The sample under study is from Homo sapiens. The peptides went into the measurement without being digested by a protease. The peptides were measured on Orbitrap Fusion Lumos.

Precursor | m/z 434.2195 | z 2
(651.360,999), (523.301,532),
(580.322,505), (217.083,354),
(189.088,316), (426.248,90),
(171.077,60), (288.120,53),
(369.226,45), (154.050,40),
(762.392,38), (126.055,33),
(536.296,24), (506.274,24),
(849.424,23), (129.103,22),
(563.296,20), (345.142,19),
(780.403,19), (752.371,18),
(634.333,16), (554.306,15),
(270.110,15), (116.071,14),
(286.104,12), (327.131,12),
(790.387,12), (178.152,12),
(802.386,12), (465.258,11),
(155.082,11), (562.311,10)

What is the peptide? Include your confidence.
SEAGPGPRP
Estimated confidence: secure
Next best: n/a

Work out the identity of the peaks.
116.071 is y1 | 369.226 is y3 | 426.248 is y4 | 523.301 is y5 | 580.322 is y6 | 651.360 is y7 | 780.403 is y8 | 217.083 is b2 | 288.120 is b3 | 345.142 is b4 | 752.371 is b8 | 506.274 is y5-17 | 563.296 is y6-17 | 634.333 is y7-17 | 762.392 is y8-18 | 270.110 is b3-18 | 327.131 is b4-18 | 189.088 is a2 | 155.082 is int. GP